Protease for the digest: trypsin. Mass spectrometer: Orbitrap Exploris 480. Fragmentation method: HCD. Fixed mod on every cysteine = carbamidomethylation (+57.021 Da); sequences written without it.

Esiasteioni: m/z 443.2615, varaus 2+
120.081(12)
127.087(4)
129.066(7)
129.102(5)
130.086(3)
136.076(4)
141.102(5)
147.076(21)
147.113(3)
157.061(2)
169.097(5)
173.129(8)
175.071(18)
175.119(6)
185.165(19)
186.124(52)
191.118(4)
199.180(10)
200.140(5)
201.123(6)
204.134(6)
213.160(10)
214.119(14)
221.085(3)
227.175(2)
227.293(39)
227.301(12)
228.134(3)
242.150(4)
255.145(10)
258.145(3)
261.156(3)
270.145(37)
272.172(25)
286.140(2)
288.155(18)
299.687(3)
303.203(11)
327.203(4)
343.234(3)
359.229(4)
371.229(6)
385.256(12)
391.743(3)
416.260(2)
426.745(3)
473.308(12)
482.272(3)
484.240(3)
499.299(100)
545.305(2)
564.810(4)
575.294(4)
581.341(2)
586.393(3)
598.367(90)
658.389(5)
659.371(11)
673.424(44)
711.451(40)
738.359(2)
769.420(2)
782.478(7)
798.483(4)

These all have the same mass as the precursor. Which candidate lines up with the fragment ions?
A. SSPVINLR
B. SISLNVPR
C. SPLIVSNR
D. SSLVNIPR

D

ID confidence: confident, 99%
Fragment matches: 499.299 [y4], 598.367 [y5], 711.451 [y6], 270.145 [b3-H2O], 272.172 [y2], 147.076 [a2], 185.165 [internal-LV-CO], 288.155 [b3], 175.071 [b2], 385.256 [y3], 213.160 [internal-LV], 255.145 [y2-NH3], 173.129 [internal-SL-CO], 201.123 [internal-SL], 175.119 [y1], 200.140 [internal-NI-CO], 327.203 [internal-LVN], 798.483 [y7], 482.272 [y4-NH3], 299.687 [y5²⁺], 228.134 [internal-NI], 484.240 [b5-NH3], 157.061 [b2-H2O], 581.341 [y5-NH3]
Probable second peptide in the scan: NVSIGIVGK, 2+, precursor 443.77. Ions: 147.113 [y1], 204.134 [y2], 214.119 [b2], 303.203 [y3], 473.308 [y5], 586.393 [y6], 673.424 [y7]